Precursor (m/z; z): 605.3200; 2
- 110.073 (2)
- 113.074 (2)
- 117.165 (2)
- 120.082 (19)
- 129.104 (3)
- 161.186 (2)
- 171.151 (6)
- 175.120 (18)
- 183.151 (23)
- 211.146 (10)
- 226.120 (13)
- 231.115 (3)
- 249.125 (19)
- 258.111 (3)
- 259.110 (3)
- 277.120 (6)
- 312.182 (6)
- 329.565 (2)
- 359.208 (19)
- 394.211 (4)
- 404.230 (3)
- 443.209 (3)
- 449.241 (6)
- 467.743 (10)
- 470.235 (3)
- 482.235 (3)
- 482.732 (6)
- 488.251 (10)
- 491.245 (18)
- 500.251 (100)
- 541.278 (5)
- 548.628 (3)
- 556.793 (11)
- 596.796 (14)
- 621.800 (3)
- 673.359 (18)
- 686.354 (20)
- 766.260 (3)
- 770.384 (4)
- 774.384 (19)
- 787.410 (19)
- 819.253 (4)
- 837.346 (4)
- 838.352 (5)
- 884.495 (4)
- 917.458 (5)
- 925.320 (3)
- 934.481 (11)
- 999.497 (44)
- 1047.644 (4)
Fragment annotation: 175.120 is y1; 312.182 is y2; 449.241 is y3; 774.384 is y6; 999.497 is y8; 500.251 is y8++; 556.793 is y9++; 211.146 is b2; 443.209 is y7-NH3++; 491.245 is y8-H2O++; 183.151 is a2; 226.120 is PQ internal; 110.073 is imm H
Call: PLPQTSHHHR (0.99)
Monoisotopic mass: 1208.6163 Da | Mass error: +7.6 ppm | Protein match: Insulin-like 3 (INSL3, P51460) | Position in protein: 93-102 | Neutral mass: 1208.625 Da

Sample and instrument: The sample was sourced from Homo sapiens. For these spectra the fragmentation method was HCD.